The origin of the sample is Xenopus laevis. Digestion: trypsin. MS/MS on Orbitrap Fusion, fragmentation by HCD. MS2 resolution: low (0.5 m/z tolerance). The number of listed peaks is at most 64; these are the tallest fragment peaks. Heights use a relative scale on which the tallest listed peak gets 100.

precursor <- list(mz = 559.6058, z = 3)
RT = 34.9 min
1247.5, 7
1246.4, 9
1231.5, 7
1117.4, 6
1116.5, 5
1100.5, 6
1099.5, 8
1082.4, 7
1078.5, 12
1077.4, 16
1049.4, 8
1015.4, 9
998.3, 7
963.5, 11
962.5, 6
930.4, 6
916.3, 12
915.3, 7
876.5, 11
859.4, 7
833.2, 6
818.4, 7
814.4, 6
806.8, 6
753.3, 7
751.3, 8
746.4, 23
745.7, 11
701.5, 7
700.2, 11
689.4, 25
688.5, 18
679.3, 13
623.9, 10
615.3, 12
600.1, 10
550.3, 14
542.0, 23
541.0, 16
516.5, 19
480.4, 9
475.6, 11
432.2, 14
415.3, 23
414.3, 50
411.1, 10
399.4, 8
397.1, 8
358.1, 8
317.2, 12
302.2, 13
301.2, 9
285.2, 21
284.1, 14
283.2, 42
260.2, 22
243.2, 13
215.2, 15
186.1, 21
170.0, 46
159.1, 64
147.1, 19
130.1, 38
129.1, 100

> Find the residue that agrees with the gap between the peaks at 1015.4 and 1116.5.
Observed 101.1, residue mass 101.0, matched to threonine (T).

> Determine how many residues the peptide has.
14 residues.

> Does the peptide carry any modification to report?
None.

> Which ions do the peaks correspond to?
mz,ion
260.2,y2 +KI
317.2,y3 +G
414.3,y4 +P
962.5,y9
688.5,y12++ +EQR
745.7,y13++ +D
302.2,b2 +WD
358.1,b5++ +EQR
1015.4,b8 +ENG
1116.5,b9 +T
243.2,y2-NH3
701.5,y7-H2O
998.3,b8-NH3
1099.5,b9-NH3
1246.4,y11 or b10-NH3
159.1,immonium W
1100.5,b9-NH3 13C

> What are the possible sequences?
WDEQRENGTFPGKI, 99%

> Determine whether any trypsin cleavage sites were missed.
The number of missed sites is 2: after R5 and K13.

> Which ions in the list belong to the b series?
b2, b5, b8 and b9.

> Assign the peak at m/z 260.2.
m/z 260.2 = y2; the last 2 residues (KI), charge 1+.